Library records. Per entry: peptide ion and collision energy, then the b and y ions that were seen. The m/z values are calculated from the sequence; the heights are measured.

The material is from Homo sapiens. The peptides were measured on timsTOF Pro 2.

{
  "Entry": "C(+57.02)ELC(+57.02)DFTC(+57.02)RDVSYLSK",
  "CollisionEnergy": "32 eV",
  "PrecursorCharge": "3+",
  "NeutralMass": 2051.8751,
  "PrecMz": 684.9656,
  "peaks": {"679.252": [100, "b10++"], "853.834": [62, "b13++"], "910.376": [47, "b14++"], "234.145": [38, "y2"], "347.229": [36, "y3"], "953.892": [9, "b15++"]}
}

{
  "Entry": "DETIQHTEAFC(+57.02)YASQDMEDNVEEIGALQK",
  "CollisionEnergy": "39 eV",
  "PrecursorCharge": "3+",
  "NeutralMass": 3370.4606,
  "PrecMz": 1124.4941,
  "peaks": {"516.314": [100, "y5"], "388.255": [98, "y3"], "459.293": [98, "y4"], "783.830": [84, "b13++"], "1014.409": [74, "b17++"], "738.356": [73, "y13++"], "1020.465": [69, "y18++"], "954.416": [66, "b8"], "758.441": [42, "y7"], "859.899": [40, "y15++"], "887.483": [39, "y8"], "1566.653": [37, "b13"], "986.552": [19, "y9"], "629.398": [18, "y6"], "1332.552": [18, "b11"]}
}

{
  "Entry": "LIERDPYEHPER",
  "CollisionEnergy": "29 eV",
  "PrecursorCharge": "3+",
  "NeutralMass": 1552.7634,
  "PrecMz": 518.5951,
  "peaks": {"401.214": [100, "y3"], "627.346": [97, "b5"], "720.847": [68, "y11++"], "667.316": [62, "y5"], "664.305": [61, "y10++"], "887.462": [50, "b7"], "690.333": [49, "b11++"], "334.162": [47, "y5++"], "599.784": [46, "y9++"], "538.273": [45, "y4"], "830.379": [41, "y6"], "269.640": [40, "y4++"], "304.162": [37, "y2"], "464.220": [36, "y7++"], "508.756": [36, "b8++"], "927.432": [36, "y7"], "314.177": [35, "b5++"], "577.285": [33, "b9++"], "362.703": [25, "b6++"], "724.399": [22, "b6"], "512.319": [9, "b4"], "1016.505": [9, "b8"]}
}

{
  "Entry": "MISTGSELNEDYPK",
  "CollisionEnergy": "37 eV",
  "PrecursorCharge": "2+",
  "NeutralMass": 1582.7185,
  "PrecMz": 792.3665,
  "peaks": {"244.166": [100, "y2"], "407.229": [100, "y3"], "245.132": [98, "b2"], "522.256": [93, "y4"], "332.164": [67, "b3"], "577.265": [58, "b6"], "433.212": [53, "b4"], "765.341": [49, "y6"], "878.425": [47, "y7"], "1007.468": [28, "y8"], "1094.500": [28, "y9"], "1151.521": [28, "y10"], "490.233": [23, "b5"], "651.298": [23, "y5"]}
}

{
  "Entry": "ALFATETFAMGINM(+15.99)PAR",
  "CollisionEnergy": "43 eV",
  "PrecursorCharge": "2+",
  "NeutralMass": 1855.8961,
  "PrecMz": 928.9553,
  "peaks": {"1224.586": [100, "y11"], "774.393": [49, "y7"], "1123.539": [49, "y10"], "343.209": [48, "y3"], "332.197": [32, "b3"], "734.372": [13, "b7"]}
}

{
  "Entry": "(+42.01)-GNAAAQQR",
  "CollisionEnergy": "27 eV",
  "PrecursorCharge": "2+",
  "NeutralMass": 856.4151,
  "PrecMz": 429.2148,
  "peaks": {"502.273": [100, "y4"], "431.236": [49, "y3"], "303.178": [42, "y2"], "644.347": [35, "y6"], "356.156": [34, "b4"], "285.119": [33, "b3"], "555.252": [25, "b6"]}
}

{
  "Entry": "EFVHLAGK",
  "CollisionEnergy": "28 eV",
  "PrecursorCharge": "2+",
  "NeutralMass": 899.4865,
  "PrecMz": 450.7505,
  "peaks": {"525.314": [100, "y5"], "277.118": [82, "b2"], "388.255": [52, "y4"], "513.246": [42, "b4"], "275.171": [39, "y3"], "624.383": [39, "y6"], "754.388": [37, "b7"], "376.187": [25, "b3"], "771.451": [20, "y7"], "626.330": [19, "b5"]}
}

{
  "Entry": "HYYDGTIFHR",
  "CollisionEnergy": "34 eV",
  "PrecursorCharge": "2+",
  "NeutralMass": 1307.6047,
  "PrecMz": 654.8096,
  "peaks": {"301.130": [100, "b2"], "845.426": [50, "y7"], "579.220": [46, "b4"], "459.246": [34, "y3"], "1008.490": [33, "y8"], "730.399": [31, "y6"], "850.373": [26, "b7"], "464.193": [20, "b3"], "312.178": [18, "y2"], "1171.553": [17, "y9"], "737.289": [16, "b6"], "572.330": [7, "y4"]}
}

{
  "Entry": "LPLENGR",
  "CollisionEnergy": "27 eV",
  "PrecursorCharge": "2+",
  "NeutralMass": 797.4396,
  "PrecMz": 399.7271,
  "peaks": {"588.310": [100, "y5"], "685.363": [66, "y6"], "475.226": [60, "y4"], "346.183": [20, "y3"], "211.144": [7, "b2"]}
}

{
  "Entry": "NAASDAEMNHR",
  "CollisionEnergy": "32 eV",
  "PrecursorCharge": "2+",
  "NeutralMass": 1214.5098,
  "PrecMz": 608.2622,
  "peaks": {"959.400": [100, "y8"], "459.183": [56, "b5"], "257.124": [52, "b3"], "757.341": [50, "y6"], "1030.437": [48, "y9"], "686.304": [23, "y5"], "344.156": [21, "b4"], "872.368": [21, "y7"]}
}

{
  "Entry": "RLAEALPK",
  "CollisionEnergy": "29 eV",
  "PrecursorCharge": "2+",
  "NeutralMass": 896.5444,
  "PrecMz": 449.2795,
  "peaks": {"541.309": [100, "b5"], "654.393": [68, "b6"], "470.272": [38, "b4"], "244.166": [34, "y2"], "341.230": [13, "b3"], "357.250": [10, "y3"], "428.287": [5, "y4"]}
}

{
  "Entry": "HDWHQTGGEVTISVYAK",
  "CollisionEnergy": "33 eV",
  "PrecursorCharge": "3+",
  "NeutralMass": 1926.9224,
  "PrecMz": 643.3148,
  "peaks": {"567.314": [100, "y5"], "781.445": [100, "y7"], "403.172": [92, "b6++"], "524.715": [91, "b9++"], "381.213": [86, "y3"], "624.773": [77, "b11++"], "480.282": [72, "y4"], "460.194": [71, "b8++"], "676.856": [71, "y13++"], "218.150": [70, "y2"], "440.761": [66, "y8++"], "352.649": [65, "b5++"], "391.226": [63, "y7++"], "681.315": [53, "b12++"], "253.093": [50, "b2"], "431.683": [50, "b7++"], "576.231": [49, "b4"], "574.249": [47, "b10++"], "284.160": [45, "y5++"], "745.386": [45, "y14++"], "439.172": [44, "b3"], "724.831": [44, "b13++"], "880.514": [38, "y8"], "704.290": [37, "b5"], "895.939": [34, "y16++"], "680.398": [30, "y6"], "919.381": [24, "b8"], "1361.623": [23, "b12"], "891.416": [10, "b16++"], "1048.423": [10, "b9"], "1123.599": [10, "y11"], "1224.647": [10, "y12"], "1009.556": [10, "y9"]}
}